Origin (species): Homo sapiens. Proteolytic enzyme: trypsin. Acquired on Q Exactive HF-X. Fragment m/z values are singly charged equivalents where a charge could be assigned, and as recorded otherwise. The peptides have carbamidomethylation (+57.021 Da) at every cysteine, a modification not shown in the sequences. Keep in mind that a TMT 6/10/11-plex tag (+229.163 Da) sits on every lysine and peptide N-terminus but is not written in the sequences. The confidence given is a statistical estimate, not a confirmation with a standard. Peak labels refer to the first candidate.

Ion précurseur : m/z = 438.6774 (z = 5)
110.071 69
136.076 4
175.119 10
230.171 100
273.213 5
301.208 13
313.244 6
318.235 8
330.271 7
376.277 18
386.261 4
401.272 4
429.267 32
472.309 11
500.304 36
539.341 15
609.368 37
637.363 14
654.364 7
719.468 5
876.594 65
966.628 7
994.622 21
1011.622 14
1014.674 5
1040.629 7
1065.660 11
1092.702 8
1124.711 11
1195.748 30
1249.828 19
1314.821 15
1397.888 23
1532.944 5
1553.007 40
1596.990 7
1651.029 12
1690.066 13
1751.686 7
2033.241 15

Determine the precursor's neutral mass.
It comes to 2188.351 Da, via (m/z − 1.00728) × 5.

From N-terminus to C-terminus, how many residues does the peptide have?
A total of 11 residues.

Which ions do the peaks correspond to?
230.17 intact tag | 110.07 imm. H | 1553.01 y7 | 609.37 a4 | 500.30 b3 | 429.27 b2 | 1195.75 y6 | 994.62 b5 | 376.28 y1 | 539.34 y2 | 1011.62 y4 | 637.36 b4 | 301.21 b1 | 1690.07 y8 | 1651.03 b9 | 1065.66 b6 | 1124.71 y5 | 472.31 a3 | 654.36 y3 | 966.63 a5 | 273.21 a1 | 401.27 a2 | 136.08 imm. Y

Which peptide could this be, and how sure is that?
  AQAHKALKDYK	0.99

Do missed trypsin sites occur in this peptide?
Total missed: 2 (after K5 and K8).

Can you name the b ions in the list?
b1, b2, b3, b4, b5, b6 and b9.

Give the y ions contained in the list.
y1, y2, y3, y4, y5, y6, y7 and y8.

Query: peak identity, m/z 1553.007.
The peak at m/z 1553.007 belongs to y7, i.e. the last 7 residues (KALKDYK), charge 1+.